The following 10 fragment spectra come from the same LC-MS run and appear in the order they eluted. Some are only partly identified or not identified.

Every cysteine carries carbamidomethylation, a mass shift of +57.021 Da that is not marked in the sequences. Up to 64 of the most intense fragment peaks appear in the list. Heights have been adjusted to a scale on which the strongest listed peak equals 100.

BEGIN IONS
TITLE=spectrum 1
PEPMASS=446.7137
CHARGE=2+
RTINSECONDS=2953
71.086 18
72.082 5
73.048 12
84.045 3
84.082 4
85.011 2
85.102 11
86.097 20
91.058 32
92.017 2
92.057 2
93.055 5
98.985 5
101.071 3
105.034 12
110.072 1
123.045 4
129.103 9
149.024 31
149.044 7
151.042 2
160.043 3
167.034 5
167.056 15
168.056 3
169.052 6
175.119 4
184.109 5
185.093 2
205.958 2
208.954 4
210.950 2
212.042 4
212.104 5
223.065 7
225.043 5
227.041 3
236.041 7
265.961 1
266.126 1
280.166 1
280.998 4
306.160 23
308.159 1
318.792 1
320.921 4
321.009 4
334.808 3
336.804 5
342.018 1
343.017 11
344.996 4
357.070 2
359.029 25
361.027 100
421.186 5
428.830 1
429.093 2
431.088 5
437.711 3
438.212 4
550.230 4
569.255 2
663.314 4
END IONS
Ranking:
1. QTLEDMR (very likely, 85%)
Modified residues: none
Chemical formula: C35H61N11O14S
Protein: Polyadenylate-binding protein (Tc00.1047053508461.140, Q4E4V0)
Order not fixed by the main ion series: Q1-T2
Explained peaks:
mz,ion
84.05,imm E-H2O
86.10,imm L/I
101.07,a1
175.12,y1
212.10,b2-H2O
306.16,y2
421.19,y3
437.71,parent-H2O²⁺
550.23,y4
569.26,b5-H2O
663.31,y5

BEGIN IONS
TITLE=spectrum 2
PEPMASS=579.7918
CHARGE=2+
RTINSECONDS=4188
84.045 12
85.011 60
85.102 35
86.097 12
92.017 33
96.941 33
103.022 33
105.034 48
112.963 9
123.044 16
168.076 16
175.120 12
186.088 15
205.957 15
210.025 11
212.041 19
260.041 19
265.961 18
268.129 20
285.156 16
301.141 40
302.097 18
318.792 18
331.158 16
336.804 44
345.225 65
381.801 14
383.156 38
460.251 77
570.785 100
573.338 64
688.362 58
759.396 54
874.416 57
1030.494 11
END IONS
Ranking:
1. QGVEKTPDER (long shot, 30%)
Explained peaks:
mz,ion
84.05,imm E-H2O
168.08,b2-H2O
175.12,y1
186.09,b2
268.13,b3-NH3
285.16,b3
570.79,parent-H2O²⁺
874.42,y7

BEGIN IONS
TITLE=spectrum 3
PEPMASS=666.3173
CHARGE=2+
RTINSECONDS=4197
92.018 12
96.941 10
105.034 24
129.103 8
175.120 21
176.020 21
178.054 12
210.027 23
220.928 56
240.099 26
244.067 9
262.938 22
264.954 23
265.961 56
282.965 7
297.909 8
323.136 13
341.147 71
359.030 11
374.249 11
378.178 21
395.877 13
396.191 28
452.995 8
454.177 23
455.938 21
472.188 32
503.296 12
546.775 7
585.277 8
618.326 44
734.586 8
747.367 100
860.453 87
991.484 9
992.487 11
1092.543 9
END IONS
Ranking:
1. (pyro)-QQTMLEDEAKR (near certain, 99%)
Modified residues: cyclisation to pyroglutamate on the N-terminus
Chemical formula: C54H90N16O21S
Order not fixed by the main ion series: Q1-Q2, A9-K10
Explained peaks:
mz,ion
175.12,y1
240.10,b2
323.14,b3-H2O
341.15,b3
374.25,y3
454.18,b4-H2O
472.19,b4
503.30,y4
546.78,y9²⁺
585.28,b5
618.33,y5
747.37,y6
860.45,y7
991.48,y8
1092.54,y9

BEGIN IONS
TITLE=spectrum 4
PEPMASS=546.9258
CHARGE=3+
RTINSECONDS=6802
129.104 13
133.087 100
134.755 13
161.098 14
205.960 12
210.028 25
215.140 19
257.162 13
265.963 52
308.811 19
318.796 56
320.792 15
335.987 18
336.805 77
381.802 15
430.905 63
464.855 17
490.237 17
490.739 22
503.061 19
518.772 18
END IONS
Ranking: unassigned

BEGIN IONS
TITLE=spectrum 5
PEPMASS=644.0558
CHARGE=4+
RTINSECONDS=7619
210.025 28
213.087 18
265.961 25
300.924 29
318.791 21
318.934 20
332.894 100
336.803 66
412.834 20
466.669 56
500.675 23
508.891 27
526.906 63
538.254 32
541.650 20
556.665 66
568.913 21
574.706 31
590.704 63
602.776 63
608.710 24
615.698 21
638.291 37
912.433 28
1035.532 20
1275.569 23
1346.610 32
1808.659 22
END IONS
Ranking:
1. LHRFDENYEAAPGAKPVWSPDSS (toss-up, 60%)
Explained peaks:
mz,ion
538.25,b8²⁺
602.78,b9²⁺
638.29,b10²⁺
912.43,b7
1275.57,b10
1346.61,b11

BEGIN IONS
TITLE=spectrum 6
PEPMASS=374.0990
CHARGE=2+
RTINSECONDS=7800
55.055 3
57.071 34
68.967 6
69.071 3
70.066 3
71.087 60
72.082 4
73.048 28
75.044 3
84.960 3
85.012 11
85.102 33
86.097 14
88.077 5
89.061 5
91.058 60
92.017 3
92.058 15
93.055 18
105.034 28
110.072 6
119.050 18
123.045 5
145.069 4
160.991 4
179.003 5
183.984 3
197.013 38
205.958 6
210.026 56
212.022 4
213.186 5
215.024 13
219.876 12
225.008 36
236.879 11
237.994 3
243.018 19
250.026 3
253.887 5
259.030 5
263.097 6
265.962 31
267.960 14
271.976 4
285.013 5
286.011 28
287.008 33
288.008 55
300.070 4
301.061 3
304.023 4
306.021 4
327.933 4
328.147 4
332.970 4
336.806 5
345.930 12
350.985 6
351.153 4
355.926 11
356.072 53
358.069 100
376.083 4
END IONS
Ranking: unidentified

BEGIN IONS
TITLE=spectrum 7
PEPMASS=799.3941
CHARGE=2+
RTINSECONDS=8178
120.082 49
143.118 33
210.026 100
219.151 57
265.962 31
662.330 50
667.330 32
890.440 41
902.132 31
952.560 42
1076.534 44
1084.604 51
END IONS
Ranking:
1. FVQFWEVWNQSK (very likely, 90%)
Modified residues: none
Chemical formula: C78H104N18O19
Order not fixed by the main ion series: F1-F4, E6-V7, W8-K12
Explained peaks:
mz,ion
120.08,imm F
219.15,a2
662.33,y5
667.33,y10-H2O²⁺
890.44,y7
1076.53,y8

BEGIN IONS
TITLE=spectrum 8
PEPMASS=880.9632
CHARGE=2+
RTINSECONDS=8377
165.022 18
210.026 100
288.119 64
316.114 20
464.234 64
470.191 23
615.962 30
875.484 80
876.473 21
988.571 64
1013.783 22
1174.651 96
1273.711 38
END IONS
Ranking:
1. TADAEVWLANLISETK (very likely, 90%)
Modified residues: none
Chemical formula: C78H125N19O27
Order not fixed by the main ion series: T1-D3, A4-E5, A9-I12, S13-K16
Explained peaks:
mz,ion
288.12,b3
316.11,internal-DAE
464.23,y4
470.19,b5-H2O
875.48,y8
988.57,y9
1174.65,y10
1273.71,y11

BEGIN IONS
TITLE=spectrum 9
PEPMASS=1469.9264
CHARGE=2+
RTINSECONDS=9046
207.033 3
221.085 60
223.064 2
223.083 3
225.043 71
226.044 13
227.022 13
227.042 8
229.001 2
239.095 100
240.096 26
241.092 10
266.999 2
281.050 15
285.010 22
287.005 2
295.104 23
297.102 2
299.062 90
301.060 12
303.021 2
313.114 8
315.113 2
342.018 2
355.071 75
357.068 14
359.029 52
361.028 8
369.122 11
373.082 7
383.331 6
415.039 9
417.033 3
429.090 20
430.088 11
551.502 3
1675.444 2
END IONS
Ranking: unknown

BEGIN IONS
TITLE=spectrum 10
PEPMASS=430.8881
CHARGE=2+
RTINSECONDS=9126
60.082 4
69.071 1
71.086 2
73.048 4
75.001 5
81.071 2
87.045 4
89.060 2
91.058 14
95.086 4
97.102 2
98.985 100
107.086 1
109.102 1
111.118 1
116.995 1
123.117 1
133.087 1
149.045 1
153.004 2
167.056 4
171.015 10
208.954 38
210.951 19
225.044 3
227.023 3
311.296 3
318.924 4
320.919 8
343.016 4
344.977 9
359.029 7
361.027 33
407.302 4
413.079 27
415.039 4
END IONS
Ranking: unknown

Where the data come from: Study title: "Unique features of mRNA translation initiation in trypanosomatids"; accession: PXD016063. Species in the dataset: Leishmania tarentolae and Trypanosoma cruzi strain CL Brener. enzyme=trypsin. Note that the instrument was Q Exactive.